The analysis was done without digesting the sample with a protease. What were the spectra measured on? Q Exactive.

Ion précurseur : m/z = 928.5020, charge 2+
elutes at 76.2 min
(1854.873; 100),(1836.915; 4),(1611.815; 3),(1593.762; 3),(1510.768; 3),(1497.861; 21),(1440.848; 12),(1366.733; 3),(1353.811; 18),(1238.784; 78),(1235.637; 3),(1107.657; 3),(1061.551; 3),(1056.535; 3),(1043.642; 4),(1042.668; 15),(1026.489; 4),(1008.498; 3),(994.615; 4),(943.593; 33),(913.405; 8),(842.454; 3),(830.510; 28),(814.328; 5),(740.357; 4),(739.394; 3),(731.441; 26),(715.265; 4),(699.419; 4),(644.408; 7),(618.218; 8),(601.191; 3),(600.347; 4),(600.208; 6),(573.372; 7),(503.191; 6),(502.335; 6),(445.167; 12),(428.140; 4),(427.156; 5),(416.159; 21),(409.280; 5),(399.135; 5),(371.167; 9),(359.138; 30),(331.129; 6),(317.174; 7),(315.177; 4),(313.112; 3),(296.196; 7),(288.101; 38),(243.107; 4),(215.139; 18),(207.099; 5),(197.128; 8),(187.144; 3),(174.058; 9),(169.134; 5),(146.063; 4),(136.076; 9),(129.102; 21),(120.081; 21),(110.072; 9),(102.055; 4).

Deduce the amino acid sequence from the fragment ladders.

For precursor m/z 928.5020 and charge 2+: neutral mass 1854.989 Da.

y ladder (C-terminus first), start = water + proton (19.018):
y ion 502.335: +483.317 = an open gap
y ion 573.372: +71.037 = A
y ion 644.408: +71.036 = A
y ion 731.441: +87.033 = S
y ion 830.510: +99.069 = V
y ion 943.593: +113.083 = L/I
y ion 1042.668: +99.075 = V
y ion 1238.784: +196.116 = a mass that would fit P + V
y ion 1353.811: +115.027 = D
y ion 1440.848: +87.037 = S
y ion 1497.861: +57.013 = G
MH+ exceeds the last y ion by 358.14, corresponding to an open gap

We read the b series from the N-terminus, starting from a proton (1.007):
b1 174.058: +173.051 = M with the terminal +42.01
b2 288.101: +114.043 = N
b3 359.138: +71.037 = A
b4 416.159: +57.021 = G
b5 503.191: +87.032 = S
b6 618.218: +115.027 = D
b7 715.265: +97.047 = P
b9 913.405: +198.140 = perhaps V + V
b10 1026.489: +113.084 = L/I
b ion 1510.768: +484.279 = an open gap
b ion 1611.815: +101.047 = T
Last b ion to whole peptide (MH+, less water): 226.17 = perhaps L/I + L/I

b 715.265 plus y 1042.668 differs from the neutral mass plus two protons by 99.07 = V
b 1510.768 plus y 502.335 differs from the neutral mass plus two protons by 156.10 = R

Putting the steps together: [Acetyl]-MNAGSDPVVLVSAART[226.17]. This is not a full sequence. Mass does not tell L from I, so L stands for either.

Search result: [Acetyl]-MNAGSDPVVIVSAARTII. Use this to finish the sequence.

Gap 226.17 -> II (226.168)
The whole peptide comes to 1854.987 Da, against 1854.989 measured.

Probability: 0.99
Fragment ions:
a1: 146.063
PV-CO internal: 169.134
b1: 174.058
TI-CO internal: 187.144
PV internal: 197.128
TI internal: 215.139
NAG internal: 243.107
b2: 288.101
PVV internal: 296.196
b3: 359.138
b4-NH3: 399.135
PVVI internal: 409.280
b4: 416.159
y4: 502.335
b5: 503.191
y5: 573.372
b6-H2O: 600.208
b6-NH3: 601.191
b6: 618.218
y6: 644.408
b7: 715.265
y7: 731.441
y8: 830.510
b9: 913.405
y9: 943.593
b10: 1026.489
y10: 1042.668
y12: 1238.784
y13: 1353.811
y14: 1440.848
y15: 1497.861
b15: 1510.768
b16: 1611.815